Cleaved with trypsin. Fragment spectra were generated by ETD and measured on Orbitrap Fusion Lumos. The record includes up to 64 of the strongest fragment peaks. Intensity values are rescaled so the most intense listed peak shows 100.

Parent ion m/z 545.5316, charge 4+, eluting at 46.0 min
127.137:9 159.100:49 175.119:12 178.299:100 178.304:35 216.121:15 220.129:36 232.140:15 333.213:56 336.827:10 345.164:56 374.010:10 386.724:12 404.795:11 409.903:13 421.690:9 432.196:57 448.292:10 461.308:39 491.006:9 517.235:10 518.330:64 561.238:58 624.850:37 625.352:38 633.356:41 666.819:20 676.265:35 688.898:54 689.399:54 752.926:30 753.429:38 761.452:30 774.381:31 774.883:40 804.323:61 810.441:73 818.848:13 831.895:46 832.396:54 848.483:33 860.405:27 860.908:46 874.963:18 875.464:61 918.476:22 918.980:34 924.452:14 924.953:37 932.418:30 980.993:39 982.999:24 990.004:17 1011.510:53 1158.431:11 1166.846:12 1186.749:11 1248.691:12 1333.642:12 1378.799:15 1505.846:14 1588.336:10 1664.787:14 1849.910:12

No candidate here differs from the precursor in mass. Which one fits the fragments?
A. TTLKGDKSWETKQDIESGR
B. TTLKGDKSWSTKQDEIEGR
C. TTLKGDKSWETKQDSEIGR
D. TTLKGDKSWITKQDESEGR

D: TTLKGDKSWITKQDESEGR. Compare the matched c and z ions: 19 for A, 19 for B, 17 for C and 31 for D.

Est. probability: 99%
Annotated peaks: 810.441 is c14(2+), 518.330 is c5, 804.323 is z7, 561.238 is z5, 432.196 is z4, 345.164 is z3, 333.213 is c3, 689.399 is c12(2+) 13C, 832.396 is z14(2+) 13C, 688.898 is c12(2+), 1011.510 is c18(2+), 159.100 is z1, 831.895 is z14(2+), 860.908 is z15(2+) 13C, 633.356 is c6, 774.883 is z13(2+) 13C, 980.993 is z17(2+), 461.308 is c4, 753.429 is c13(2+) 13C, 625.352 is c11(2+) 13C, 624.850 is c11(2+), 220.129 is c2, 676.265 is z6, 918.980 is c16(2+) 13C, 848.483 is c8, 774.381 is z13(2+), 761.452 is c7, 752.926 is c13(2+), 932.418 is z8, 860.405 is z15(2+), 982.999 is c17(2+), 918.476 is c16(2+), 666.819 is z11(2+), 874.963 is c15(2+), 216.121 is z2, 232.140 is y2, 924.452 is z16(2+), 1333.642 is z11+H, 175.119 is y1, 1248.691 is c11, 517.235 is z9(2+)